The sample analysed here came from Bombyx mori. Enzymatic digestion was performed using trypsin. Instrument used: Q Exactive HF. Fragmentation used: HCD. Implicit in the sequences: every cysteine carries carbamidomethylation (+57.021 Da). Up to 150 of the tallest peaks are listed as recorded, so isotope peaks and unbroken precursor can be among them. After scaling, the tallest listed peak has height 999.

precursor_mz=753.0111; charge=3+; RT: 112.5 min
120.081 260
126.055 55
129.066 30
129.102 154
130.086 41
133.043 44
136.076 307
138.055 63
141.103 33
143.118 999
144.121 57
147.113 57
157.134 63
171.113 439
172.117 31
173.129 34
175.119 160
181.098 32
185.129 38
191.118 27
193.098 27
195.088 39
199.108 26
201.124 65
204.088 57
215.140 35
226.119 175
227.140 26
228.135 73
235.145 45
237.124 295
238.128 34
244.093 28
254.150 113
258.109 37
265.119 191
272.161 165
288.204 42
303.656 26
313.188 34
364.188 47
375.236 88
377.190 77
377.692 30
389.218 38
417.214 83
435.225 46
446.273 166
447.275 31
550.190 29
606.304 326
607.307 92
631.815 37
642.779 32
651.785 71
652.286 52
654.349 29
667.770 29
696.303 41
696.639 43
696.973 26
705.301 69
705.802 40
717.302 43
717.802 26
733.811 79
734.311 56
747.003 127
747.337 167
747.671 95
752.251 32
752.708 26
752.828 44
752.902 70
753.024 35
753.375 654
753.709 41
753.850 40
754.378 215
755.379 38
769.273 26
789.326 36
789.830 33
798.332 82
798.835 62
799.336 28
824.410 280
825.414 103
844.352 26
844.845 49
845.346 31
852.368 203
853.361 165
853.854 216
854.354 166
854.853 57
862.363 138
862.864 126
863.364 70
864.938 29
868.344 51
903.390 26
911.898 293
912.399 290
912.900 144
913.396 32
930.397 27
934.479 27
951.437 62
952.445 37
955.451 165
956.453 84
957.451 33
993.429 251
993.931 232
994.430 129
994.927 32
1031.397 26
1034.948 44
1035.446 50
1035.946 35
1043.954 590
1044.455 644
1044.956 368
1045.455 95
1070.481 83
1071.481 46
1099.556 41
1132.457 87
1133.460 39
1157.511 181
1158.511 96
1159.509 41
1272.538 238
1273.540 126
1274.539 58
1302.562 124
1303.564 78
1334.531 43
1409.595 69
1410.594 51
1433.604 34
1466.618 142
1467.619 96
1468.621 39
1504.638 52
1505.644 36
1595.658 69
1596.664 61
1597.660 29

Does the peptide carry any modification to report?
No, there is none to report.

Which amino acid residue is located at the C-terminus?
Arginine (R).

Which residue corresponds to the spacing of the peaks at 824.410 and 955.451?
The separation is 131.041, consistent with methionine (M) at residue mass 131.040.

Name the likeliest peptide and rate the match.
AVTYVQEGHDSDMAFCASLR
How sure: very high

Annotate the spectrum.
- 175.119: y1
- 288.204: y2
- 375.236: y3
- 446.273: y4
- 606.304: y5
- 303.656: y5++
- 377.190: y6++
- 824.410: y7
- 955.451: y8
- 1070.481: y9
- 1157.511: y10
- 1272.538: y11
- 1409.595: y12
- 705.301: y12++
- 1466.618: y13
- 733.811: y13++
- 1595.658: y14
- 798.332: y14++
- 862.363: y15++
- 911.898: y16++
- 993.429: y17++
- 1043.954: y18++
- 171.113: b2
- 272.161: b3
- 435.225: b4
- 1302.562: b12
- 651.785: b12++
- 1433.604: b13
- 717.302: b13++
- 1504.638: b14
- 696.303: y12-H2O++
- 789.326: y14-H2O++
- 853.854: y15-NH3++
- 1034.948: y18-H2O++
- 254.150: b3-H2O
- 417.214: b4-H2O
- 642.779: b12-H2O++
- 143.118: a2
- 747.003: parent-H2O+++
- 173.129: int(VT-CO)
- 195.088: int(GH)
- 201.124: int(VT)
- 228.135: int(VQ)
- 237.124: int(TY-CO)
- 258.109: int(QE)
- 265.119: int(TY)
- 364.188: int(VTY)
- 120.081: imm F
- 133.043: imm C(cam)
- 136.076: imm Y
- 144.121: a2 iso1
- 172.117: b2 iso1
- 238.128: int(TY-CO) iso1
- 377.692: y6++ iso1
- 447.275: y4 iso1
- 607.307: y5 iso1
- 652.286: b12++ iso1
- 705.802: y12++ iso1
- 717.802: b13++ iso1
- 734.311: y13++ iso1
- 747.337: parent-H2O+++ iso1
- 747.671: parent-H2O+++ iso2
- 789.830: y14-H2O++ iso1
- 798.835: y14++ iso1
- 799.336: y14++ iso2
- 825.414: y7 iso1
- 854.354: y15-NH3++ iso1
- 854.853: y15-NH3++ iso2
- 862.864: y15++ iso1
- 863.364: y15++ iso2
- 912.399: y16++ iso1
- 912.900: y16++ iso2
- 913.396: y16++ iso3
- 956.453: y8 iso1
- 957.451: y8 iso2
- 993.931: y17++ iso1
- 994.430: y17++ iso2
- 994.927: y17++ iso3
- 1035.446: y18-H2O++ iso1
- 1035.946: y18-H2O++ iso2
- 1044.455: y18++ iso1
- 1044.956: y18++ iso2
- 1045.455: y18++ iso3
- 1071.481: y9 iso1
- 1158.511: y10 iso1
- 1159.509: y10 iso2
- 1273.540: y11 iso1
- 1274.539: y11 iso2
- 1303.564: b12 iso1
- 1410.594: y12 iso1
- 1467.619: y13 iso1
- 1468.621: y13 iso2
- 1505.644: b14 iso1
- 1596.664: y14 iso1
- 1597.660: y14 iso2

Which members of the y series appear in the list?
y1, y2, y3, y4, y5, y6, y7, y8, y9, y10, y11, y12, y13, y14, y15, y16, y17 and y18.

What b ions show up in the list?
b2, b3, b4, b12, b13 and b14.

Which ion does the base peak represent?
Peak at m/z 143.118, assigned a2: the first 2 residues (AV), charge 1+, minus CO.

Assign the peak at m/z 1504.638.
The ion b14 gives the peak at m/z 1504.638; it corresponds to the first 14 residues (AVTYVQEGHDSDMA), charge 1+.